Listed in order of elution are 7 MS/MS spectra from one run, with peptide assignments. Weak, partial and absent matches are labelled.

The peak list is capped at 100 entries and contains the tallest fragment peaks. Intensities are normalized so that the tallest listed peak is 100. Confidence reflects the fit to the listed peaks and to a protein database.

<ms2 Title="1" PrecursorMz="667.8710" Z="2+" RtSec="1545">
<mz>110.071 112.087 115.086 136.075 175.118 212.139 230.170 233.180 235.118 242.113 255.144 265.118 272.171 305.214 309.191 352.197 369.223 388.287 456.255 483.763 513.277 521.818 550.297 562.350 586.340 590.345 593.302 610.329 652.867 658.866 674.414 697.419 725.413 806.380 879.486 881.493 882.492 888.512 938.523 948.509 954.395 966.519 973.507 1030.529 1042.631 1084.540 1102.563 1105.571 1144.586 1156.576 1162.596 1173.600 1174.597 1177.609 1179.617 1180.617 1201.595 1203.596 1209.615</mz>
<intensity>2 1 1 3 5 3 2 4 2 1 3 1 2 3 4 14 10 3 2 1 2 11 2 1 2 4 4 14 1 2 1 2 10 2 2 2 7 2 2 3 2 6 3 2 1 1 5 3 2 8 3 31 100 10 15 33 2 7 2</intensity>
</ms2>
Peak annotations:
175.118	y(1) +R
272.171	y(2) +P
369.223	y(3) +P
456.255	y(4) +S
513.277	y(5) +G
610.329	y(6) +P
1042.631	y(7) +K(tmtpro)
521.818	y(7)^2
586.340	y(8)^2 +E
725.413	b(3) +YEK(tmtpro)
879.486	b(5) +PG
966.519	b(6) +S
483.763	b(6)^2
255.144	y(2)-NH3
352.197	y(3)-NH3
593.302	y(6)-NH3
948.509	b(6)-H2O
265.118	a(2)
697.419	a(3)
938.523	a(6)
658.866	precursor-H2O^2
242.113	internal-PGS
674.414	internal-K(tmtpro)PGS
112.087	Imm-R-NH3
136.075	Imm-Y
305.214	intact tag
Assignment: YEK(tmtpro)PGSPPR (very strong, 99%)
Elemental formula: C54[13C]7H96N14[15N]2O17

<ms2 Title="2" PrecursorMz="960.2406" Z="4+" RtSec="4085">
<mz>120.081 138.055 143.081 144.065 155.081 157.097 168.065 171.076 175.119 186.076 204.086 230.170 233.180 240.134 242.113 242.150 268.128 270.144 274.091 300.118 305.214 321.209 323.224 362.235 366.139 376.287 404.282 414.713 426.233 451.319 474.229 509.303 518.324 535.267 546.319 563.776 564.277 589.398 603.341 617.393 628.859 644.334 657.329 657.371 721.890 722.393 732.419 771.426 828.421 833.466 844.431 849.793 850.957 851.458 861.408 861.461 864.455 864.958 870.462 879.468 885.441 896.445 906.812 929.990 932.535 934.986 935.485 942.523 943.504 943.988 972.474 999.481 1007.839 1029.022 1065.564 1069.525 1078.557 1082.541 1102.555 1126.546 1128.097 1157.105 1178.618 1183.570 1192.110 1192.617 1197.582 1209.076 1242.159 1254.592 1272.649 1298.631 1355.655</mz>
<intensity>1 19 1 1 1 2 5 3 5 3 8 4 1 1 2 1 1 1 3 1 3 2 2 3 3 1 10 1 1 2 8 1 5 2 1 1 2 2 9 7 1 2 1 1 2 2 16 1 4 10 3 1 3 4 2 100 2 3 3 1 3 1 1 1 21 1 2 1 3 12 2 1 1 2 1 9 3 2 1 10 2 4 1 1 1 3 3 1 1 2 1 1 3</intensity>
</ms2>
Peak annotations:
175.119	y(1) +R
474.229	y(4) +P(ox)GE
644.334	y(6) +GL
828.421	y(8) +PS
414.713	y(8)^2
885.441	y(9) +G
972.474	y(10) +S
1069.525	y(11) +P
535.267	y(11)^2
1126.546	y(12) +G
563.776	y(12)^2
1197.582	y(13) +A
1298.631	y(14) +T
1355.655	y(15) +G
362.235	b(1) +(tmtpro)-G
546.319	b(3) +PS
603.341	b(4) +G
870.462	b(7) +PP(ox)G
851.458	b(12)^2
1157.105	b(19)^2
1192.617	b(20)^2 +A
1242.159	b(21)^2 +V
935.485	b(14)-H2O^2
518.324	a(3)
242.113	internal-PSG
268.128	internal-GPP(ox)
270.144	internal-P(ox)GV
300.118	internal-GEP(ox)
426.233	internal-P(ox)GVVG
732.419	internal-K(tmtpro)GEP(ox)
305.214	intact tag
564.277	y(12)^2 13C
Assignment: (tmtpro)-GPSGPP(ox)GP(ox)DGNK(tmtpro)GEP(ox)GVVGAVGTAGPSGPSGLP(ox)GER (moderate, 65%)

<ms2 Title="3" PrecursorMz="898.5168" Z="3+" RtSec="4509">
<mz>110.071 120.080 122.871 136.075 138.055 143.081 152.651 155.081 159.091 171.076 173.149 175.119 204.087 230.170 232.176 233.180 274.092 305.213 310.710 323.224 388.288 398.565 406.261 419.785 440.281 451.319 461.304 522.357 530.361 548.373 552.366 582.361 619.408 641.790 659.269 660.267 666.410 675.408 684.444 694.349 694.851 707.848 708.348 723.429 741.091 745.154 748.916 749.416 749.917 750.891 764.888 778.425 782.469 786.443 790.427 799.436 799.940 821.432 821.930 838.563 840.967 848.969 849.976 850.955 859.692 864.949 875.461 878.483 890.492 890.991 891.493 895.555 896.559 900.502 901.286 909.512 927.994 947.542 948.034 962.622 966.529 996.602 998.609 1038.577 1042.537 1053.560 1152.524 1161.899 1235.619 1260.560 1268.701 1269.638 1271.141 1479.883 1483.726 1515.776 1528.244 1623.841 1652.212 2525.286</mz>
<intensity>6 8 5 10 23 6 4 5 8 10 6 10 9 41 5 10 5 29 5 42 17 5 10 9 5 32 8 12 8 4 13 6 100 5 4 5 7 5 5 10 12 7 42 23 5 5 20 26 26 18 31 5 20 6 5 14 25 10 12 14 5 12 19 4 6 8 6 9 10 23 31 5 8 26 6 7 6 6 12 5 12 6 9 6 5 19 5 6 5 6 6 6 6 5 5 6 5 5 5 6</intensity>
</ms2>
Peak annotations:
522.357	y(2) +K(tmtpro)A
619.408	y(3) +P
782.469	y(4) +Y
895.555	y(5) +L
996.602	y(6) +T
927.994	y(14)^2
406.261	b(1) +(tmtpro)-T
838.563	b(2) +K(tmtpro)
419.785	b(2)^2
748.916	b(8)^2
799.436	b(9)^2 +T
848.969	b(10)^2 +V
821.930	y(12)-H2O^2
790.427	b(9)-H2O^2
890.492	b(11)-H2O^2
890.991	b(11)-NH3^2
659.269	internal-PPEGYD
136.075	Imm-Y
305.213	intact tag
660.267	internal-PPEGYD 13C
749.416	b(8)^2 13C
749.917	b(8)^2 13C2
799.940	b(9)^2 13C
891.493	b(11)-NH3^2 13C
896.559	y(5) 13C
Assignment: (tmtpro)-TK(tmtpro)PPEGYDTVTLYPK(tmtpro)A as its M+1 isotope (very strong, 99%)
Elemental formula: C106[13C]21H201N21[15N]6O35

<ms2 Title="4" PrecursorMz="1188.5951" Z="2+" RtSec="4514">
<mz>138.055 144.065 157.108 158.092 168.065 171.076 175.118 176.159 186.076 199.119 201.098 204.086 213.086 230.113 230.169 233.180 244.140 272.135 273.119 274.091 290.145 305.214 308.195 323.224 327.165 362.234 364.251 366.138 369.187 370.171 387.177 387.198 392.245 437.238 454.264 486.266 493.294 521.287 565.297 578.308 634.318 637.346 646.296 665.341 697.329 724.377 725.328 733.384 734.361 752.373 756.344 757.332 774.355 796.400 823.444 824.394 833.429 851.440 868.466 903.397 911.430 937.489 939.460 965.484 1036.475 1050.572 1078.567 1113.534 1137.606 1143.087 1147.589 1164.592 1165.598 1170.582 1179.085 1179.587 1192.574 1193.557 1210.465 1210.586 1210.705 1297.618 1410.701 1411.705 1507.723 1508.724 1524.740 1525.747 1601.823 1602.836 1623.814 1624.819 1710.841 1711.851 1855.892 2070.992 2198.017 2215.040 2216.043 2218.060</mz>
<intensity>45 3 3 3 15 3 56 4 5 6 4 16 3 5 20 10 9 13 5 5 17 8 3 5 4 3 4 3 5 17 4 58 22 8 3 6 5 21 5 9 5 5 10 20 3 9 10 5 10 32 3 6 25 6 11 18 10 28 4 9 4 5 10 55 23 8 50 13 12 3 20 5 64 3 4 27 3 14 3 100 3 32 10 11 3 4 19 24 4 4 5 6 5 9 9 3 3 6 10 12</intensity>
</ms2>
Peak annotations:
175.118	y(1) +R
290.145	y(2) +D
387.198	y(3) +P
486.266	y(4) +V
646.296	y(5) +C(cam)
774.355	y(6) +Q
903.397	y(7) +E
1113.534	y(9) +PL
1210.586	y(10) +P
1297.618	y(11) +S
1410.701	y(12) +L
1524.740	y(13) +N
1623.814	y(14) +V
1710.841	y(15) +S
392.245	b(1) +(tmtpro)-S
521.287	b(2) +E
578.308	b(3) +G
665.341	b(4) +S
752.373	b(5) +S
851.440	b(6) +V
965.484	b(7) +N
1078.567	b(8) +L
1165.598	b(9) +S
1601.823	b(13)
157.108	y(1)-H2O
158.092	y(1)-NH3
272.135	y(2)-H2O
273.119	y(2)-NH3
369.187	y(3)-H2O
370.171	y(3)-NH3
756.344	y(6)-H2O
757.332	y(6)-NH3
1192.574	y(10)-H2O
1193.557	y(10)-NH3
1507.723	y(13)-NH3
734.361	b(5)-H2O
833.429	b(6)-H2O
1147.589	b(9)-H2O
364.251	a(1)
493.294	a(2)
637.346	a(4)
724.377	a(5)
823.444	a(6)
937.489	a(7)
1050.572	a(8)
1137.606	a(9)
1179.085	precursor-H2O^2
1179.587	precursor-NH3^2
213.086	internal-PD
308.195	internal-PPL
437.238	internal-PPLE
565.297	internal-PPLEQ
725.328	internal-PPLEQC(cam)
305.214	intact tag
1411.705	y(12) 13C
1508.724	y(13)-NH3 13C
1525.747	y(13) 13C
1602.836	b(13) 13C
1624.819	y(14) 13C
1711.851	y(15) 13C
Assignment: (tmtpro)-SEGSSVNLSPPLEQC(cam)VPDR as its M+1 isotope (very strong, 99%)
Elemental formula: C93[13C]7H164N26[15N]2O36S

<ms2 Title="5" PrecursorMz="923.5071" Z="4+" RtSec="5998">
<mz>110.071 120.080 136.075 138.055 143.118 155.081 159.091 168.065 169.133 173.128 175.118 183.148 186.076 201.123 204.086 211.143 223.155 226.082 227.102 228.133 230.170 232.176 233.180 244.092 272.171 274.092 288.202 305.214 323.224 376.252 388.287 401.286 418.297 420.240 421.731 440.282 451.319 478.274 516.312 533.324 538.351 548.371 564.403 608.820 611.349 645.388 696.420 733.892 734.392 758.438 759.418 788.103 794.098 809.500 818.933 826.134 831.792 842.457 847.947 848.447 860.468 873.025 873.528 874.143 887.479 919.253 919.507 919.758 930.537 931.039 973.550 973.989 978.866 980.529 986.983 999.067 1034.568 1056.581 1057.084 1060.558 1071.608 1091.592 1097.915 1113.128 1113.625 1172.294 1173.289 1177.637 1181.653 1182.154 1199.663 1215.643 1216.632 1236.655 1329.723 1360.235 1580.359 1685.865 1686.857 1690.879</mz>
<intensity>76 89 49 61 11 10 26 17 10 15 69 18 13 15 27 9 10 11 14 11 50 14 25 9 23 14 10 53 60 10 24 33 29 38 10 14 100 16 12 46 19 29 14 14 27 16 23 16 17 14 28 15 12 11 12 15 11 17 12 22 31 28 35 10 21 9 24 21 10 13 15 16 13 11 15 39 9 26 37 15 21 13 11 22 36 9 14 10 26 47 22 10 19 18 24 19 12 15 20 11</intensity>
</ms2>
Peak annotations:
175.118	y(1) +R
288.202	y(2) +L
401.286	y(3) +L
516.312	y(4) +D
758.438	y(6) +LE
887.479	y(7) +E
1071.608	y(9) +AI
1199.663	y(10) +Q
873.025	y(12)^2 +K(tmtpro)I
930.537	y(13)^2 +N(deam)
999.067	y(14)^2 +H
1056.581	y(15)^2 +D
1113.128	y(16)^2 +L
1181.653	y(17)^2 +H
788.103	y(17)^3
420.240	b(1) +(tmtpro)-D
533.324	b(2) +L
759.418	b(4) +PE
860.468	b(5) +T
973.550	b(6) +L
1216.632	b(8) +NE
1329.723	b(9) +L
733.892	b(10)^2 +H
847.947	b(12)^2 +LD
973.989	b(14)^2 +HN(deam)
874.143	b(17)^3 +K(tmtpro)IQ
842.457	b(5)-H2O
919.253	precursor-NH3^4
110.071	Imm-H
305.214	intact tag
734.392	b(10)^2 13C
848.447	b(12)^2 13C
873.528	y(12)^2 13C
919.507	precursor-NH3^4 13C
919.758	precursor-NH3^4 13C2
931.039	y(13)^2 13C
1057.084	y(15)^2 13C
1113.625	y(16)^2 13C
1182.154	y(17)^2 13C
Assignment: (tmtpro)-DLPETLNELHLDHN(deam)K(tmtpro)IQAIELEDLLR (very strong, 99%)
Elemental formula: C151[13C]14H270N38[15N]4O52

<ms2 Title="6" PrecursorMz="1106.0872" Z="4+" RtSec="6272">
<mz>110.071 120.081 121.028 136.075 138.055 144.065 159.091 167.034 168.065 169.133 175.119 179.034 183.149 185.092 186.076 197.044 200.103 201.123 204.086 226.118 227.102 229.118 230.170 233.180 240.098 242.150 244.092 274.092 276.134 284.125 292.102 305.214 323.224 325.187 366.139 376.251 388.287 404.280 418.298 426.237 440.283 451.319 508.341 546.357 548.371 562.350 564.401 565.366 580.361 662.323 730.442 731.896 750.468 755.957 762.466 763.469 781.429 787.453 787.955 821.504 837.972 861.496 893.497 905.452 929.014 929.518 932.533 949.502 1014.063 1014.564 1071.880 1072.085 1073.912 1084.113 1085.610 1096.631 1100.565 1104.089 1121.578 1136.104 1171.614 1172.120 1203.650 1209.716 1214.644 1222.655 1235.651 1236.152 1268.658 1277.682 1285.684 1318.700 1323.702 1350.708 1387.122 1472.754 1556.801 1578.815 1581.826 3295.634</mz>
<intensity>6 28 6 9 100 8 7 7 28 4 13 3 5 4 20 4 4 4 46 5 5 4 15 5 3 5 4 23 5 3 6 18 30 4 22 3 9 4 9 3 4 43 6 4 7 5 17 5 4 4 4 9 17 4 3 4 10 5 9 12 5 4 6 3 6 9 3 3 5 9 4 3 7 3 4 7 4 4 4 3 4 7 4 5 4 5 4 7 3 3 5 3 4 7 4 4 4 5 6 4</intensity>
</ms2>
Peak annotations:
451.319	y(1) +K(tmtpro)
564.401	y(2) +L
750.468	y(4) +GE
821.504	y(5) +A
1096.631	y(7) +FQ
1209.716	y(8) +L
1323.702	y(34)^3
763.469	b(4)
787.453	b(11)^2
893.497	b(13)^2 +PD
929.014	b(14)^2 +A
1014.063	b(16)^2 +GI
1136.104	b(18)^2 +DE
1171.614	b(19)^2 +A
1235.651	b(20)^2 +Q
932.533	y(6)-NH3
242.150	internal-AGI
244.092	internal-DAG
284.125	internal-PDA
120.081	Imm-F
305.214	intact tag
787.955	b(11)^2 13C
929.518	b(14)^2 13C
1014.564	b(16)^2 13C
1172.120	b(19)^2 13C
1236.152	b(20)^2 13C
Assignment: (tmtpro)-M(ox)LVVLLQANRDPDAGIDEAQVEQDAQALFQAGELK(tmtpro) as its M+1 isotope (strong, 90%)
Elemental formula: C180[13C]14H317N47[15N]4O63S

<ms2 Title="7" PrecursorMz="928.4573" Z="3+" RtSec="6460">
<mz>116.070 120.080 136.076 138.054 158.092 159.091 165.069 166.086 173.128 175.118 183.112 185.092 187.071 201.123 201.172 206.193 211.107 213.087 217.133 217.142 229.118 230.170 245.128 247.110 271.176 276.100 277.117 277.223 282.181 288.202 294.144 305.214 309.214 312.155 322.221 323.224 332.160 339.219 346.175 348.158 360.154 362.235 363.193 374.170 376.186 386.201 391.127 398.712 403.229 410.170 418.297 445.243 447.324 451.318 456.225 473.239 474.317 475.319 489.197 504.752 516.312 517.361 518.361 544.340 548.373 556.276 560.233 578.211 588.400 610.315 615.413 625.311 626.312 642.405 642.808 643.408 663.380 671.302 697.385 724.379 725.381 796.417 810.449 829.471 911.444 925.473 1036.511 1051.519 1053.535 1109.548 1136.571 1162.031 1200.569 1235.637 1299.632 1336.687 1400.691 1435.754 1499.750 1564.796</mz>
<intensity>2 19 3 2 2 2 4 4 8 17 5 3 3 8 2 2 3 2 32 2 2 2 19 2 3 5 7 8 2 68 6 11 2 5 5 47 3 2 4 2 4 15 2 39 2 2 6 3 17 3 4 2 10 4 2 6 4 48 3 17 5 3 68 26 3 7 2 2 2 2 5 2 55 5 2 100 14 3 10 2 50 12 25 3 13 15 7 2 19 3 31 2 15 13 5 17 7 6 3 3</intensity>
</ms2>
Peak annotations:
175.118	y(1) +R
288.202	y(2) +L
403.229	y(3) +D
516.312	y(4) +I
663.380	y(5) +F
810.449	y(6) +F
925.473	y(7) +D
1053.535	y(8) +Q
1200.569	y(9) +M(ox)
1299.632	y(10) +V
1400.691	y(11) +T
1499.750	y(12) +V
362.235	b(1) +(tmtpro)-G
475.319	b(2) +I
626.312	b(3) +C(triox)
725.381	b(4) +V
796.417	b(5) +A
911.444	b(6) +D
158.092	y(1)-NH3
271.176	y(2)-NH3
386.201	y(3)-NH3
1036.511	y(8)-NH3
1136.571	y(9)-CH4SO
1235.637	y(10)-CH4SO
1336.687	y(11)-CH4SO
1435.754	y(12)-CH4SO
1564.796	y(13)-CH4SO
447.324	a(2)
697.385	a(4)
173.128	internal-VT-CO
183.112	internal-VT-H2O
185.092	internal-DP-CO
187.071	internal-AD
201.123	internal-VT
211.107	internal-EV-H2O
213.087	internal-DP
217.133	internal-PF-CO
229.118	internal-EV
245.128	internal-PF
247.110	internal-VM(ox)
276.100	internal-M(ox)Q
277.117	internal-FE
348.158	internal-TVM(ox)
360.154	internal-DPF
374.170	internal-PFE
376.186	internal-FEV
391.127	internal-M(ox)QD
410.170	internal-DFF
473.239	internal-PFEV
489.197	internal-DPFE
120.080	Imm-F
305.214	intact tag
Assignment: (tmtpro)-GIC(triox)VADPFEVTVM(ox)QDFFIDLR (strong, 90%)
Elemental formula: C118[13C]7H192N26[15N]2O39S2

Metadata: Taxonomy: Homo sapiens. Digestion: trypsin. Note that the data were acquired on Orbitrap Exploris 480 with HCD fragmentation.